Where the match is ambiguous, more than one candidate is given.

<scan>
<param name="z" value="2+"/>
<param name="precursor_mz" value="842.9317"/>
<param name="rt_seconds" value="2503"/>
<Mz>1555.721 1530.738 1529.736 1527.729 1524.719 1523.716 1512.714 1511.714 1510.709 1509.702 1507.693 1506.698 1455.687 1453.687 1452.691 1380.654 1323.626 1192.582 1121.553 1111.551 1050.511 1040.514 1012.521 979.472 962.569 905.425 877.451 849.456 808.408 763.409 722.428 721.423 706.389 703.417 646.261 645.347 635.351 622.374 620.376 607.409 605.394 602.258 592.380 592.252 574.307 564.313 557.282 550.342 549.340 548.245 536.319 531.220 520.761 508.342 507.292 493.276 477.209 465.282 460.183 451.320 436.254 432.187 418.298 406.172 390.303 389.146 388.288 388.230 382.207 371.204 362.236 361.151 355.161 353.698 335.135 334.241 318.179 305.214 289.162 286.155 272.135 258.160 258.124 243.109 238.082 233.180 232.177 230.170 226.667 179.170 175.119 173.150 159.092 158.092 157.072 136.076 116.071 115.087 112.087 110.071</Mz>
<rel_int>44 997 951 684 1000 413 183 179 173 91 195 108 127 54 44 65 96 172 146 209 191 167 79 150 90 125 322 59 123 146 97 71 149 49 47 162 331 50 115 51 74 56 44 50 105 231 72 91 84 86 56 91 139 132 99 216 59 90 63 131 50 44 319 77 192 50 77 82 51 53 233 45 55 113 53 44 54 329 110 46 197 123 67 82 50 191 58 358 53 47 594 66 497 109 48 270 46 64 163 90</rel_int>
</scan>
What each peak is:
m/z 175.119: y1 +R
m/z 289.162: y2 +N
m/z 388.230: y3 +V
m/z 574.307: y4 +W
m/z 645.347: y5 +A
m/z 808.408: y6 +Y
m/z 979.472: y8 +GN
m/z 1050.511: y9 +A
m/z 1121.553: y10 +A
m/z 1192.582: y11 +A
m/z 1323.626: y12 +M
m/z 362.236: b1 +(+304.21)-G
m/z 493.276: b2 +M
m/z 564.313: b3 +A
m/z 635.351: b4 +A
m/z 706.389: b5 +A
m/z 763.409: b6 +G
m/z 877.451: b7 +N
m/z 1040.514: b8 +Y
m/z 1111.551: b9 +A
m/z 158.092: y1-NH3
m/z 272.135: y2-NH3
m/z 371.204: y3-NH3
m/z 557.282: y4-NH3
m/z 905.425: y7-NH3
m/z 334.241: a1
m/z 465.282: a2
m/z 536.319: a3
m/z 849.456: a7
m/z 1012.521: a8
m/z 243.109: AGN internal
m/z 335.135: GNY internal
m/z 406.172: AGNY internal
m/z 112.087: immonium R-NH3
m/z 136.076: immonium Y
m/z 159.092: immonium W
m/z 305.214: intact tag
What it could be:
1. (+304.21)-GMAAAGNYAWVNR | near certain, 99%
PTMs: a TMTpro tag on the N-terminus
Calculated monoisotopic mass: 1683.8476 Da
Matched intensity: 40%
Cleavages seen: 12 of 12
Source protein: RNA-splicing ligase RtcB homolog (RTCB, Q9Y3I0)
Position in protein: 309-321
Precursor neutral mass: 1683.849 Da
Order not fixed by the main ion series: none

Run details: The sample under study is from Homo sapiens. Proteins were proteolysed with trypsin. Instrument used: Orbitrap Exploris 480. Fragmentation used: HCD.